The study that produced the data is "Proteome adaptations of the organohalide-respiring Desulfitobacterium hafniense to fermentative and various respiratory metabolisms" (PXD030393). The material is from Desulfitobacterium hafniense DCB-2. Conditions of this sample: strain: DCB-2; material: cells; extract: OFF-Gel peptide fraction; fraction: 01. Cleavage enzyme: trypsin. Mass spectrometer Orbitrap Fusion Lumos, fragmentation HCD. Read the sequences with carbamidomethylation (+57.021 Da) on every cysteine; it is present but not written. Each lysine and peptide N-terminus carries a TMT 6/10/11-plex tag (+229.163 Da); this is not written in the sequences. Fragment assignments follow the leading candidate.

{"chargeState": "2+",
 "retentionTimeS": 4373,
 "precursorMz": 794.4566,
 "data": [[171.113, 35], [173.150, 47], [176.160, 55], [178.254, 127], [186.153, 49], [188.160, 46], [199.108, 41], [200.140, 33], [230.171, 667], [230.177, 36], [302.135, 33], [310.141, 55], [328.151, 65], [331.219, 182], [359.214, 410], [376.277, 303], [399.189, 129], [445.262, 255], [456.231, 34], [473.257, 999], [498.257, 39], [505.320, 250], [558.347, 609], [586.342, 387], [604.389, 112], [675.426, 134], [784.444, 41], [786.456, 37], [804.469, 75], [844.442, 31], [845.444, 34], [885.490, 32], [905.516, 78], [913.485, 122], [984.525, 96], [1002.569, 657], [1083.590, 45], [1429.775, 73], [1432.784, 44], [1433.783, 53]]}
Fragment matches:
| m/z | ion |
|---|---|
| 376.277 | y1 +K |
| 505.320 | y2 +E |
| 604.389 | y3 +V |
| 675.426 | y4 +A |
| 804.469 | y5 +E |
| 905.516 | y6 +T |
| 1002.569 | y7 +P |
| 359.214 | b1 +E |
| 473.257 | b2 +N |
| 586.342 | b3 +I |
| 784.444 | b5 +PT |
| 913.485 | b6 +E |
| 984.525 | b7 +A |
| 1083.590 | b8 +V |
| 786.456 | y5-H2O |
| 456.231 | b2-NH3 |
| 331.219 | a1 |
| 445.262 | a2 |
| 558.347 | a3 |
| 885.490 | a6 |
| 171.113 | AV internal |
| 199.108 | PT internal |
| 302.135 | TEA internal |
| 310.141 | PTE-H2O internal |
| 328.151 | PTE internal |
| 399.189 | PTEA internal |
| 498.257 | PTEAV internal |
| 230.171 | whole tag |
Call: ENIPTEAVEK
How sure: 0.99
Chemical formula: C64[13C]8H120N14[15N]2O23; Calculated monoisotopic mass: 1586.8921 Da; Mass error: +4.1 ppm; Intensity explained: 90%; Cleavages seen: 9 of 9; Taxon: Desulfitobacterium hafniense; Precursor neutral mass: 1586.899 Da; Residues whose order the peaks leave open: none